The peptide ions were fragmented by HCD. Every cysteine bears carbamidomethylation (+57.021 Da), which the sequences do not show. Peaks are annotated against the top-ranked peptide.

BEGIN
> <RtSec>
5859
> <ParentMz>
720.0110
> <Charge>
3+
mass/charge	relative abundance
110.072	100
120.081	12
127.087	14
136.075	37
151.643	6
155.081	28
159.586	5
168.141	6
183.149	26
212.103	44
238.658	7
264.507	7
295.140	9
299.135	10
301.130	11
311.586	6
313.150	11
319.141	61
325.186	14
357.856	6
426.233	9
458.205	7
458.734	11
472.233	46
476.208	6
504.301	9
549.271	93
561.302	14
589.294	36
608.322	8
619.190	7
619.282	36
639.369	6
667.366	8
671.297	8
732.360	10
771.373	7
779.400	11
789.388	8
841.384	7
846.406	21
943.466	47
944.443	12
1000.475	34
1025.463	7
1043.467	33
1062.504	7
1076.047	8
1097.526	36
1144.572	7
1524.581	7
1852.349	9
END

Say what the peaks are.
{"319.141": "y2 +HY", "619.282": "y6", "732.360": "y7 +L", "789.388": "y8 +G", "846.406": "y9 +G", "943.466": "y10 +P", "472.233": "y10 2+", "1000.475": "y11 +G", "1097.526": "y12 +P", "549.271": "y12 2+", "325.186": "b3 +LPN", "426.233": "b4 +T", "589.294": "b5 +Y", "301.130": "y2-H2O", "771.373": "y8-H2O", "1043.467": "b10-H2O", "183.149": "a2", "561.302": "a5", "127.087": "int. PG-CO", "155.081": "int. PG", "212.103": "int. PN", "295.140": "int. PNT-H2O", "299.135": "int. PNS", "313.150": "int. PNT", "110.072": "immonium H", "136.075": "immonium Y"}

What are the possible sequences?
LPNTYPNSSSPGPGGLGGSVHY
Probability correct: 0.99
Alternatives: none

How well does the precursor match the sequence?
Theoretical m/z 720.0115; mass error -0.7 ppm.

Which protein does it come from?
Dedicator of cytokinesis protein 7 (DOCK7, Q96N67), residues 855 to 876.

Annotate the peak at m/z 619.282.
The ion y6 gives the peak at m/z 619.282; it corresponds to the last 6 residues (GGSVHY), charge 1+.